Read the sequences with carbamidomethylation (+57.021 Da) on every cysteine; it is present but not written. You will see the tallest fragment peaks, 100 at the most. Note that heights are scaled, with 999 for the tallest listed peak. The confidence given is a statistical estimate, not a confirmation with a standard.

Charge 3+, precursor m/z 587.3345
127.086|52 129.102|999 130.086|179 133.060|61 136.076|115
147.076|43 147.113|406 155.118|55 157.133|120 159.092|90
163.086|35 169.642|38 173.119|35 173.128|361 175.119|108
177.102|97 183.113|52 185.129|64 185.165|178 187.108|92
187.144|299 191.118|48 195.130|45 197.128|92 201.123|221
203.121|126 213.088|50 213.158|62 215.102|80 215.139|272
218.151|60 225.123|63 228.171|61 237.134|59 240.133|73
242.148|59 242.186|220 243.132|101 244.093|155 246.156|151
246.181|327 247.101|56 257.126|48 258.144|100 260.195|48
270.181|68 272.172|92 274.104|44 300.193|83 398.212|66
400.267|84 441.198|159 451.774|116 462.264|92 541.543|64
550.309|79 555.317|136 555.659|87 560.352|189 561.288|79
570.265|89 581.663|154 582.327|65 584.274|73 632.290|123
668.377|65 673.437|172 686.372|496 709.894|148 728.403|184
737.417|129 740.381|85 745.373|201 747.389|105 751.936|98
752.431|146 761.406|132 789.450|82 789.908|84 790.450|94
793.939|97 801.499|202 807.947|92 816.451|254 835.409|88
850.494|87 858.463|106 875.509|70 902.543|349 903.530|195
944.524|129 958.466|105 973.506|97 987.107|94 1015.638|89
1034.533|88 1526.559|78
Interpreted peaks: 147.113 -> y1 +K; 260.195 -> y2 +L; 560.352 -> y5 +GRS; 673.437 -> y6 +I; 801.499 -> y7 +Q; 902.543 -> y8 +T; 451.774 -> y8^2; 1015.638 -> y9 +L; 751.936 -> y14^2; 816.451 -> y15^2 +E; 258.144 -> b2 +KE; 632.290 -> b6; 745.373 -> b7 +I; 858.463 -> b8 +L; 129.102 -> y1-H2O; 130.086 -> y1-NH3; 242.186 -> y2-H2O; 807.947 -> y15-NH3^2; 240.133 -> b2-H2O; 215.102 -> b4-NH3^2; 581.663 -> prec-NH3^3; 274.104 -> int. SAD; 752.431 -> y14^2 isotope
Sequence: KETSADILTQIGRSLK
Conf.: 0.99
Mods: none; Calculated mass: 1758.9840 Da; Mass error: -1.3 ppm; Matched intensity: 36%; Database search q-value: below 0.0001; From protein: Voltage-gated monoatomic cation channel TMEM109 (Tmem109, Q3UBX0); Residues: 47-62; Measured neutral mass: 1758.982 Da; Stretches of unproven order: T3-D6, G12-S14

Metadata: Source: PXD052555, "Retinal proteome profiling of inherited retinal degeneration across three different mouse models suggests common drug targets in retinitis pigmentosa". The sample was obtained from Mus musculus. Frozen retinas ground in liquid nitrogen, lysed in SDC buffer, reduced with TCEP, alkylated with chloroacetamide, digested with Lys-C and trypsin, desalted on C18; label-free DDA LC-MS/MS on Q Exactive, MaxQuant/MaxLFQ quantification. The sample: material: retina; genotype: wild type; health: healthy; time: postnatal day 38; setting: dark rearing to postnatal day 28, then cyclic light rearing for 9 days; sex: female. The protease used was trypsin. Instrument: Q Exactive, HCD.